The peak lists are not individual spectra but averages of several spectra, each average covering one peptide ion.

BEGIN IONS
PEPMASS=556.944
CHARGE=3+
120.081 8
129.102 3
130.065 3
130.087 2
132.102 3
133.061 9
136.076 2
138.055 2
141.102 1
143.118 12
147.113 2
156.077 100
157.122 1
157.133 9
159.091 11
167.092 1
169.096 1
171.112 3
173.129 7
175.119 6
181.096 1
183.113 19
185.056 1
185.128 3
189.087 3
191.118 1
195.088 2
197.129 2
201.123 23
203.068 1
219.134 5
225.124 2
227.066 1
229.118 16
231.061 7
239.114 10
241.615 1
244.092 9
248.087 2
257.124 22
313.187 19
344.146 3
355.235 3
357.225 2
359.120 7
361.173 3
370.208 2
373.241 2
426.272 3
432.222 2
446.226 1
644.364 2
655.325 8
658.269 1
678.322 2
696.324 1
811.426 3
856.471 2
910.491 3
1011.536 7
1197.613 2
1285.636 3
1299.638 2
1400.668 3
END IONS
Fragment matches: y1 +H (156.077), y2 +T (257.124), y3 +L (370.208), y6 +PGM (655.325), y7 +R (811.426), y8 +V (910.491), y9 +T (1011.536), y10 +W (1197.613), b2 +LD (229.118), b3 +D (344.146), b5 +QW (658.269), b11 (1299.638), y2-18 (239.114), a2 (201.123), DD-28 internal (203.068), DD internal (231.061), DQ internal (244.092), TVR internal (357.225), DDQ internal (359.120), imm. W (159.091)
Candidate: LDDQWTVRPGMLTH (very high)
Mods: none | Formula: C73H113N21O22S | Intensity explained: 59% | Bond coverage: 10 of 13 | Species: Escherichia coli

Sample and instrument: The sample is from Escherichia coli. Fragmented by HCD.